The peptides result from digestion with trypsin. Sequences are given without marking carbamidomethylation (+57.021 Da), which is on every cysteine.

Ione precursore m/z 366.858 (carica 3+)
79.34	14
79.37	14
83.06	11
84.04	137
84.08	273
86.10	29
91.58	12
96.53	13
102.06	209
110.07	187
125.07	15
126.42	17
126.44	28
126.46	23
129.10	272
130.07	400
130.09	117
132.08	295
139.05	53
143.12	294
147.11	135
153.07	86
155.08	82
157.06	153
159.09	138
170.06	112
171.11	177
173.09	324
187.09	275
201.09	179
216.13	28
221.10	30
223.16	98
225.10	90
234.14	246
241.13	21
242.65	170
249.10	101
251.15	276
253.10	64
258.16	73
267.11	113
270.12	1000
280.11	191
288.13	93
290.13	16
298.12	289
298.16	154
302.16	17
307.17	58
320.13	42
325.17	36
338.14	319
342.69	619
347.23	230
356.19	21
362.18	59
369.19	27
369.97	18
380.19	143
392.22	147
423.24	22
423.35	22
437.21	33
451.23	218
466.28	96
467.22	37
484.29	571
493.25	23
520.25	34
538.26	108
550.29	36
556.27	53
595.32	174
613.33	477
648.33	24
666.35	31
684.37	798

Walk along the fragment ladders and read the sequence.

The precursor sits at m/z 366.858 with charge 3+, so the neutral mass is 1097.552 Da.

y ladder (C-terminus first), start = water + proton (19.018):
y1 147.11: +128.09 = K
y2 234.14: +87.03 = S
y3 347.23: +113.09 = L/I
y4 484.29: +137.06 = H
y5 613.33: +129.04 = E
y6 684.37: +71.04 = A
From the last y ion to the intact peptide (MH+): 414.19 = a gap that this step does not resolve

Together the steps give [414.19 Da]AEHLSK, with each open stretch written as its mass. I and L are not distinguished.

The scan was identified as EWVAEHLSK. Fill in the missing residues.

Gap 414.19 -> EWV (414.190)
Whole peptide: calculated 1097.551 Da, measured 1097.552.

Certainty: almost certain
Ion assignments:
84.04: E-18 immonium
84.08: K-17 immonium
86.10: L/I immonium
102.06: a(1)
110.07: H immonium
129.10: y(1)-18
130.09: y(1)-17
143.12: int. VA-28
147.11: y(1)
159.09: W immonium
171.11: int. VA
173.09: int. AE-28
201.09: int. AE
216.13: y(2)-18
223.16: int. HL-28
234.14: y(2)
242.65: y(4)^2+
249.10: int. EH-18
251.15: int. HL
267.11: int. EH
288.13: a(2)
298.12: b(2)-18
298.16: y(5)-18^2+
307.17: y(5)^2+
320.13: int. AEH-18
338.14: int. AEH
342.69: y(6)^2+
347.23: y(3)
362.18: int. EHL-18
380.19: int. EHL
392.22: y(7)^2+
437.21: int. VAEH
451.23: int. AEHL
466.28: y(4)-18
467.22: int. EHLS
484.29: y(4)
595.32: y(5)-18
613.33: y(5)
684.37: y(6)